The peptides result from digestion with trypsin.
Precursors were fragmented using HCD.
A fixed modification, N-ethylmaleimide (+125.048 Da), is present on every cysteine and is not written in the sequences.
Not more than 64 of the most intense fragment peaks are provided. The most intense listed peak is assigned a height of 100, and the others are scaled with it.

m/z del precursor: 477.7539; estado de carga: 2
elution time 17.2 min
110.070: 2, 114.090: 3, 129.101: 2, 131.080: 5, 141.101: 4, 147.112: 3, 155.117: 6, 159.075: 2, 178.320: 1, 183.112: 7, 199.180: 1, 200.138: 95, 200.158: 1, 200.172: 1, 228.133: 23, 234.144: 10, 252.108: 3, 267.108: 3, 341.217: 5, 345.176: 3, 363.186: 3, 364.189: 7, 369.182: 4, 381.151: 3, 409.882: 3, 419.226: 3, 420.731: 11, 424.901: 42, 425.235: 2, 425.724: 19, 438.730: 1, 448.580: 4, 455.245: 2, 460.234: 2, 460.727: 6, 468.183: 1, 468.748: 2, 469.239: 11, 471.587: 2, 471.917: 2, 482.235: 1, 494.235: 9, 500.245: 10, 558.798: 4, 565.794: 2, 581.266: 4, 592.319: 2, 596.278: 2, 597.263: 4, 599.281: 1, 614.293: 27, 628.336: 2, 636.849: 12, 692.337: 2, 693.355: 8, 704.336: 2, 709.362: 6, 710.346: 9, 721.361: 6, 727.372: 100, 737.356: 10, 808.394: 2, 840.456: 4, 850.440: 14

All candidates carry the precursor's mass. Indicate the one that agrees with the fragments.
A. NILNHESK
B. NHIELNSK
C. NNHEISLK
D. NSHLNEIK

A
Matched ions (b and y): 14 for A, 8 for B, 4 for C and 4 for D.

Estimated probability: 0.99
Peak identities:
y6: 727.372
a2: 200.138
y5: 614.293
b2: 228.133
parent-NH3^2: 469.239
y7^2: 420.731
y4: 500.245
y2: 234.144
int LNHE: 494.235
y6-NH3: 710.346
y6^2: 364.189
b6: 721.361
y6-H2O: 709.362
b3: 341.217
y5-NH3: 597.263
y7: 840.456
y1: 147.112
int NH: 252.108
y3-H2O: 345.176
int HE: 267.108
int NHE: 381.151
y3: 363.186
b7: 808.394
parent-H2O^2: 468.748
y1-H2O: 129.101
b6-NH3: 704.336
Imm-H: 110.070
y5-H2O: 596.278
b5: 592.319
y4-H2O: 482.235
int NHES: 468.183